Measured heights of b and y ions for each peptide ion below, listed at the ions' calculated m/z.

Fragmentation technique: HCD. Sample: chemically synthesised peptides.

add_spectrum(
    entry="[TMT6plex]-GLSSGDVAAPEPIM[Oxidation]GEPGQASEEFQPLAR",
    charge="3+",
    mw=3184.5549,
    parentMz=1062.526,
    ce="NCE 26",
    peaks={175.119: (7, "y1+"), 246.156: (4, "y2+"), 456.293: (40, "y4+"), 584.352: (8, "y5+"), 715.357: (50, "y13++"), 731.420: (7, "y6+"), 746.388: (12, "b6+"), 845.457: (12, "b7+"), 860.462: (8, "y7+"), 881.907: (3, "y16++"), 916.494: (32, "b8+"), 986.975: (33, "y18++"), 987.531: (100, "b9+"), 989.505: (7, "y8+"), 1076.537: (12, "y9+"), 1100.023: (21, "y20++"), 1135.542: (5, "y21++"), 1147.574: (10, "y10+"), 1213.626: (40, "b11+"), 1332.654: (3, "y12+"), 1423.763: (4, "b13+"), 1429.707: (35, "y13+"), 1615.771: (4, "y15+"), 1756.862: (4, "b16+")}
)

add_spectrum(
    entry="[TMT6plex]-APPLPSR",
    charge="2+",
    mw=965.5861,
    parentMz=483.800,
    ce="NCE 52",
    peaks={175.119: (43, "y1+"), 262.151: (3, "y2+"), 301.207: (100, "b1+"), 359.204: (24, "y3+"), 398.260: (24, "b2+"), 472.288: (3, "y4+"), 495.313: (1, "b3+"), 569.341: (10, "y5+"), 608.397: (4, "b4+"), 666.393: (11, "y6+")}
)

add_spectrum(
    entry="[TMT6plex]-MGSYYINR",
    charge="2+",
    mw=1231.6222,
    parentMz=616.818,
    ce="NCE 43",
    peaks={175.119: (100, "y1+"), 289.162: (14, "y2+"), 361.211: (20, "b1+"), 402.246: (13, "y3+"), 418.232: (17, "b2+"), 505.264: (67, "b3+"), 565.309: (9, "y4+"), 668.328: (94, "b4+"), 728.373: (5, "y5+"), 815.405: (3, "y6+"), 831.391: (39, "b5+"), 872.426: (16, "y7+")}
)

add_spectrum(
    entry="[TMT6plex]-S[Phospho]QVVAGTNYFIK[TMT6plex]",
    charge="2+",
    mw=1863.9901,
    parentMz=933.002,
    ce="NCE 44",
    peaks={376.276: (100, "y1+"), 397.169: (20, "b1+"), 489.360: (36, "y2+"), 525.227: (3, "b2+"), 624.296: (13, "b3+"), 636.428: (23, "y3+"), 723.364: (8, "b4+"), 794.401: (3, "b5+"), 799.492: (8, "y4+"), 913.534: (4, "y5+"), 1071.604: (5, "y7+"), 1142.641: (3, "y8+"), 1241.709: (2, "y9+")}
)

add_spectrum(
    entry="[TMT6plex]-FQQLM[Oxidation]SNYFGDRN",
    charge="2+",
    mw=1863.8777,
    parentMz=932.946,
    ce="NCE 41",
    peaks={133.061: (4, "y1+"), 289.162: (97, "y2+"), 377.239: (100, "b1+"), 386.175: (2, "y6++"), 404.189: (8, "y3+"), 461.210: (12, "y4+"), 505.297: (94, "b2+"), 608.279: (13, "y5+"), 633.356: (95, "b3+"), 746.440: (46, "b4+"), 771.342: (14, "y6+"), 885.385: (16, "y7+"), 893.475: (3, "b5+"), 972.417: (14, "y8+"), 1094.550: (2, "b7+")}
)

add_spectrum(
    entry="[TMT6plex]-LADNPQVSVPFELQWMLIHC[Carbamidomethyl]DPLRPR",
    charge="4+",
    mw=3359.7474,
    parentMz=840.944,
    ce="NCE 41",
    peaks={175.119: (4, "y1+"), 272.172: (12, "y2+"), 319.708: (2, "y5++"), 343.254: (9, "b1+"), 414.291: (7, "b2+"), 525.767: (1, "y8++"), 529.318: (43, "b3+"), 638.410: (55, "y5+"), 638.851: (1, "y10++"), 643.361: (100, "b4+"), 655.338: (1, "y15+++"), 704.371: (2, "y11++"), 740.414: (3, "b5+"), 753.437: (1, "y6+"), 797.411: (2, "y12++"), 861.440: (2, "y13++"), 868.473: (13, "b6+"), 913.467: (2, "y7+"), 917.982: (3, "y14++"), 967.541: (2, "b7+"), 982.503: (2, "y15++"), 1050.526: (3, "y8+"), 1054.573: (2, "b8+"), 1056.037: (2, "y16++"), 1104.564: (14, "y17++"), 1163.610: (1, "y9+"), 1197.614: (3, "y19++"), 1247.148: (1, "y20++")}
)

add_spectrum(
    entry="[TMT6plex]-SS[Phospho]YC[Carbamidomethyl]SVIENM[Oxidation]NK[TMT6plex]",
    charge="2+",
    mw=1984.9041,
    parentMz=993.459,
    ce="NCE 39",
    peaks={317.202: (74, "b1+"), 376.276: (100, "y1+"), 484.201: (9, "b2+"), 490.319: (73, "y2+"), 637.354: (5, "y3+"), 807.295: (7, "b4+"), 993.524: (76, "y6+")}
)

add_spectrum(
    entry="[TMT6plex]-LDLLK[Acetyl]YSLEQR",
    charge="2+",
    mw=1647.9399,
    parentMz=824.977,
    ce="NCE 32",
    peaks={175.119: (47, "y1+"), 303.178: (82, "y2+"), 343.254: (35, "b1+"), 427.781: (6, "b5++"), 432.220: (6, "y3+"), 458.281: (100, "b2+"), 509.313: (1, "b6++"), 545.304: (3, "y4+"), 552.829: (2, "b7++"), 571.365: (25, "b3+"), 632.336: (9, "y5+"), 684.449: (25, "b4+"), 795.400: (10, "y6+"), 854.555: (21, "b5+"), 965.505: (6, "y7+"), 1017.618: (6, "b6+"), 1078.589: (5, "y8+"), 1104.650: (4, "b7+"), 1191.673: (7, "y9+")}
)

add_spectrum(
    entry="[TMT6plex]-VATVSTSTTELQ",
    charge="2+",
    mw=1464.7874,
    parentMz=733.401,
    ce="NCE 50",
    peaks={147.076: (45, "y1+"), 260.160: (6, "y2+"), 329.239: (44, "b1+"), 400.276: (52, "b2+"), 501.323: (100, "b3+"), 600.392: (41, "b4+"), 687.424: (25, "b5+"), 788.472: (5, "b6+"), 875.504: (1, "b7+")}
)

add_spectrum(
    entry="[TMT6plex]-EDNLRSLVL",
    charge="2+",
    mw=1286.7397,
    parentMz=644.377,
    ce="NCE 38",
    peaks={132.102: (14, "y1+"), 231.170: (34, "y2+"), 359.213: (34, "b1+"), 429.238: (92, "b5++"), 472.754: (48, "b6++"), 474.240: (100, "b2+"), 529.296: (78, "b7++"), 578.830: (96, "b8++"), 700.472: (10, "y6+"), 701.367: (36, "b4+"), 814.515: (88, "y7+"), 929.541: (34, "y8+"), 1057.584: (4, "b7+")}
)

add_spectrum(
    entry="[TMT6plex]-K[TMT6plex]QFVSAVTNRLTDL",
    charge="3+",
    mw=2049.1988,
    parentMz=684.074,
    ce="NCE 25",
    peaks={247.129: (4, "y2+"), 294.218: (8, "b1++"), 348.177: (8, "y3+"), 358.247: (20, "b2++"), 431.781: (56, "b3++"), 481.315: (100, "b4++"), 524.831: (36, "b5++"), 560.350: (28, "b6++"), 609.884: (64, "b7++"), 660.408: (24, "b8++"), 717.429: (8, "b9++"), 832.452: (16, "y7+"), 852.022: (8, "b11++"), 902.546: (8, "b12++"), 931.521: (8, "y8+"), 1002.558: (8, "y9+"), 1089.590: (40, "y10+"), 1188.658: (8, "y11+")}
)

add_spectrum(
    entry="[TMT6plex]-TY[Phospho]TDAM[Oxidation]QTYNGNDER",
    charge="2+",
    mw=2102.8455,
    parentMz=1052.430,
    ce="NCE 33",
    peaks={175.119: (28, "y1+"), 304.162: (100, "y2+"), 331.218: (14, "b1+"), 419.188: (5, "y3+"), 533.231: (3, "y4+"), 574.248: (10, "b2+"), 590.253: (18, "y5+"), 675.295: (4, "b3+"), 704.296: (10, "y6+"), 790.322: (59, "b4+"), 861.359: (15, "b5+"), 867.359: (11, "y7+"), 968.407: (14, "y8+"), 1008.395: (7, "b6+"), 1096.465: (7, "y9+"), 1136.453: (5, "b7+"), 1314.538: (12, "y11+"), 1800.698: (3, "b13+")}
)